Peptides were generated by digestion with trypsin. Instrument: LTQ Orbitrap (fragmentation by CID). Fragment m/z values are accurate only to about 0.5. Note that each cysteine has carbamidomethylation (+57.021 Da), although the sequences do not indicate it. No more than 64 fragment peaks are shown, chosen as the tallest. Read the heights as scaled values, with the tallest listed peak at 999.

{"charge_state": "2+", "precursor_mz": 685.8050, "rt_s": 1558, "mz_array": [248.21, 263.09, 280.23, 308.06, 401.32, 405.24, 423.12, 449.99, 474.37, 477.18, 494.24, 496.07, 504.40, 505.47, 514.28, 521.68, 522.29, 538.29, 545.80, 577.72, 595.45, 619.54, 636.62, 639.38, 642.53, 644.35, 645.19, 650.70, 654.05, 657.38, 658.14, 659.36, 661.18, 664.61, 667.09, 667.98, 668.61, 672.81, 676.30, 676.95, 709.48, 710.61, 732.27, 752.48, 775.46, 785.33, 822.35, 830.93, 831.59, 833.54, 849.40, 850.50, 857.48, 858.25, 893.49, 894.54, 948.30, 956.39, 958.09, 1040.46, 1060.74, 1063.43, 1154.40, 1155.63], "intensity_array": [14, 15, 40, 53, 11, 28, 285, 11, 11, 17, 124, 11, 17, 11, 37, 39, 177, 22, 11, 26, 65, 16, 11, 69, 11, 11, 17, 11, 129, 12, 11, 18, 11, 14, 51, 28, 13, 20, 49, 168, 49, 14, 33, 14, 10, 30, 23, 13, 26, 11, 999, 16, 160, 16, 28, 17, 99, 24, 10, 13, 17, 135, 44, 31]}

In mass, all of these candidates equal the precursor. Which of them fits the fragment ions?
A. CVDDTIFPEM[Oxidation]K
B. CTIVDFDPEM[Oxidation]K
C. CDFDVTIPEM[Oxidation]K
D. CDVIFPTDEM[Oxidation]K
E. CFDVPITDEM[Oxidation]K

Option E, CFDVPITDEM[Oxidation]K. Matched b and y ions: 3 for A, 3 for B, 5 for C, 6 for D and 13 for E.

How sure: secure
Ions assigned: b2 (308.06), b3 or y3 (423.12), a4 (494.24), b4 (522.29), y4 (538.29), prec-H2O++ (676.95), b6 (732.27), y7 (849.40), y7 M+1 (850.50), b8 or y8 (948.30), y9 (1063.43)